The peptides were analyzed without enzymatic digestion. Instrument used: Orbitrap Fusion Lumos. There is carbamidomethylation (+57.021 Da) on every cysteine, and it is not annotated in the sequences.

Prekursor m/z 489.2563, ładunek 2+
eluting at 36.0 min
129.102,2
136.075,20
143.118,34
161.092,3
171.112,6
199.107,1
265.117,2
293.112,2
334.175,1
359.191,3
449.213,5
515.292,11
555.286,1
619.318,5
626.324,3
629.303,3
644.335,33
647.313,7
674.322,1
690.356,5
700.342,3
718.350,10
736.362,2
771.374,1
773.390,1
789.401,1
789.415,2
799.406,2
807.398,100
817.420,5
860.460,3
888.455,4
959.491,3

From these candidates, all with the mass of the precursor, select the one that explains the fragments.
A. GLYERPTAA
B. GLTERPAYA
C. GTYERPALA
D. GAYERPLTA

Candidate A.

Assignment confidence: firm, 99%
Annotation: 136.075 = immonium Y | 143.118 = a2 | 161.092 = y2 | 171.112 = b2 | 199.107 = PT internal | 265.117 = YE-CO internal | 293.112 = YE internal | 334.175 = b3 | 359.191 = y4 | 449.213 = YER internal | 515.292 = y5 | 619.318 = b5 | 626.324 = y6-H2O | 644.335 = y6 | 799.406 = b7-H2O | 807.398 = y7 | 817.420 = b7 | 860.460 = a8 | 888.455 = b8